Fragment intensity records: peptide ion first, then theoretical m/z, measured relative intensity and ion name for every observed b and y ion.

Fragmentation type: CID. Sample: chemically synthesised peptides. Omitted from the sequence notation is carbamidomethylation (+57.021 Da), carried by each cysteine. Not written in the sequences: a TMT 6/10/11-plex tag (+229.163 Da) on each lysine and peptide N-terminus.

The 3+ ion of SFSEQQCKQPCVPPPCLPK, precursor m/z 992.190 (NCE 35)
376.276	70	y1
422.252	40	y5^2+
470.778	120	y6^2+
473.328	210	y2
519.304	300	y7^2+
551.303	10	b3
568.839	20	y8^2+
586.413	40	y3
680.345	50	b4
697.380	40	y10^2+
727.379	110	b8^2+
746.443	40	y4
791.408	490	b9^2+
808.404	40	b5
839.935	40	b10^2+
843.496	210	y5
919.950	390	b11^2+
936.462	50	b6
940.039	40	y12^2+
940.549	250	y6
969.484	799	b12^2+
1018.011	90	b13^2+
1037.602	999	y7
1066.537	20	b14^2+
1084.083	30	y14^2+
1096.493	20	b7
1115.063	20	b15^2+
1136.670	40	y8
1148.112	50	y15^2+
1195.079	20	b16^2+
1212.634	20	y16^2+
1251.621	100	b17^2+
1256.150	20	y17^2+
1296.701	20	y9
1300.147	20	b18^2+
1329.684	40	y18^2+
1393.753	200	y10
1453.751	40	b8
1581.810	110	b9
1838.893	10	b11
1937.961	180	b12

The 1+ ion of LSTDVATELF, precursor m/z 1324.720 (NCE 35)
430.286	30	b2
531.334	40	b3
646.361	739	b4
745.429	360	b5
816.466	390	b6
917.514	230	b7
1046.557	999	b8
1159.641	869	b9

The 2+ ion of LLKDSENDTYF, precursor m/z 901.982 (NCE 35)
343.254	30	b1
456.338	20	b2
508.331	20	b5^2+
572.853	70	b6^2+
629.874	90	b7^2+
687.387	999	b8^2+
737.911	370	b9^2+
788.310	10	y6
813.596	30	b3
819.443	290	b10^2+
875.342	20	y7
928.623	180	b4
1015.655	10	b5
1144.698	30	b6
1258.741	10	b7
1347.627	20	y9
1373.768	20	b8
1460.711	30	y10

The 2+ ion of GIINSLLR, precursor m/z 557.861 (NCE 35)
175.119	290	y1
287.192	200	b1
288.203	80	y2
358.227	100	y6^2+
400.276	320	b2
401.287	90	y3
488.319	80	y4
513.360	290	b3
602.362	150	y5
627.403	300	b4
714.435	659	b5
715.446	509	y6
827.519	999	b6
828.530	480	y7
940.603	729	b7

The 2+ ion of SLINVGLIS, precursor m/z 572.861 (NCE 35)
219.134	154	y2
756.482	77	b5
813.503	154	b6
926.587	999	b7

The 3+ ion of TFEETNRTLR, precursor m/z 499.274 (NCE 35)
175.119	220	y1
195.129	10	y3^2+
273.180	40	y4^2+
288.203	50	y2
330.201	30	y5^2+
331.218	80	b1
380.725	959	y6^2+
389.251	160	y3
445.246	999	y7^2+
478.286	649	b2
509.767	10	y8^2+
545.352	20	y4
554.285	150	b7^2+
583.302	140	y9^2+
604.809	330	b8^2+
607.329	699	b3
659.395	10	y5
661.351	559	b9^2+
736.371	500	b4
837.419	30	b5
951.462	20	b6

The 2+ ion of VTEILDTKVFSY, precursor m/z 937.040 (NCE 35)
329.239	120	b1
430.286	60	b2
515.250	10	y4
559.329	360	b3
601.337	20	y8^2+
657.879	30	y9^2+
672.413	270	b4
679.918	160	b8^2+
729.453	919	b9^2+
772.924	20	y11^2+
785.497	170	b5
802.987	999	b10^2+
872.508	90	y5
900.524	819	b6
973.556	500	y6
1001.572	20	b7
1088.583	160	y7
1201.667	170	y8
1314.751	70	y9
1443.793	20	y10
1457.898	10	b9
1544.841	80	y11

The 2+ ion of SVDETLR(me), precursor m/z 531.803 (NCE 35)
189.135	689	y1
302.219	240	y2
317.202	440	b1
324.172	40	y5^2+
403.266	929	y3
416.271	619	b2
647.336	300	y5
660.340	899	b4
746.404	240	y6
761.388	999	b5
874.472	919	b6

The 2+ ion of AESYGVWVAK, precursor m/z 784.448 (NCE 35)
301.207	140	b1
376.276	330	y1
430.250	330	b2
447.313	629	y2
517.282	290	b3
546.381	470	y3
634.348	30	y9^2+
680.345	290	b4
732.461	999	y4
737.367	559	b5
831.529	170	y5
836.435	869	b6
888.550	559	y6
1022.514	509	b7
1051.614	240	y7
1121.583	470	b8
1138.646	380	y8
1192.620	280	b9
1267.688	200	y9

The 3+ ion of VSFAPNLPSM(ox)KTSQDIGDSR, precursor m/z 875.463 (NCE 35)
262.151	166	y2
329.239	42	b1
416.271	42	b2
547.283	291	y5
563.339	83	b3
634.376	208	b4
833.917	83	y13^2+
845.472	83	b6
958.556	125	b7
996.007	125	y16^2+
1031.526	42	y17^2+
1039.553	541	b15^2+
1096.095	42	b16^2+
1148.576	125	y19^2+
1182.120	999	b18^2+

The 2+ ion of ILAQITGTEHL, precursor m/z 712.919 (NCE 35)
269.161	130	y2
329.164	10	y6^2+
343.254	80	b1
385.706	20	y7^2+
398.203	40	y3
456.338	70	b2
485.254	370	y9^2+
499.251	30	y4
527.375	80	b3
541.796	30	y10^2+
556.273	100	y5
647.372	999	b10^2+
655.434	230	b4
657.320	150	y6
768.518	190	b5
770.404	40	y7
869.566	170	b6
898.463	20	y8
926.587	70	b7
969.500	50	y9
1027.635	140	b8
1082.584	100	y10
1156.677	470	b9

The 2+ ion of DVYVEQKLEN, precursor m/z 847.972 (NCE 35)
345.197	450	b1
444.266	330	b2
607.329	480	b3
660.882	639	b7^2+
706.397	360	b4
717.424	529	b8^2+
732.445	130	y4
781.945	999	b9^2+
835.440	160	b5
860.504	170	y5
963.498	180	b6
989.547	300	y6
1088.615	230	y7
1251.678	290	y8
1320.756	10	b7
1350.747	170	y9